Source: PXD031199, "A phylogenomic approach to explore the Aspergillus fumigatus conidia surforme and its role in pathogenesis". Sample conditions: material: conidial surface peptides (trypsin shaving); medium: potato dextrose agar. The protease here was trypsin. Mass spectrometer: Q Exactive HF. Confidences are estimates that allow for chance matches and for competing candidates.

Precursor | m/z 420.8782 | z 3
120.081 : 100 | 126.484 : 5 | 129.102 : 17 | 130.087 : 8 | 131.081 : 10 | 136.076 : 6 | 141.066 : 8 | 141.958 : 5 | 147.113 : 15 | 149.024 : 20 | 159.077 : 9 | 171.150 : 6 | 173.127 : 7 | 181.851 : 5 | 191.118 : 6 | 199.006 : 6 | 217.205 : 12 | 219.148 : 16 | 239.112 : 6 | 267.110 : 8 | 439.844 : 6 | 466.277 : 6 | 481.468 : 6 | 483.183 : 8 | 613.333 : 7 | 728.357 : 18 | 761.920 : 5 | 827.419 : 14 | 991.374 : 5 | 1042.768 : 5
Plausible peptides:
* GTGAFVDEHTVK: 0.90
Chemical formula: C55H85N15O19; Theoretical neutral mass: 1259.6146 Da; Error: -1.5 ppm; Intensity explained: 66%; Bonds covered: 5 of 11; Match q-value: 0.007; Precursor neutral mass: 1259.613 Da
Peaks accounted for: 120.08 -> imm F | 728.36 -> y6 | 129.10 -> y1-H2O | 147.11 -> y1 | 827.42 -> y7 | 131.08 -> a2 | 159.08 -> b2 | 141.07 -> b2-H2O | 483.18 -> int(DEHT) | 267.11 -> int(EH) | 130.09 -> y1-NH3 | 613.33 -> y5 | 466.28 -> y4-H2O | 239.11 -> int(HT)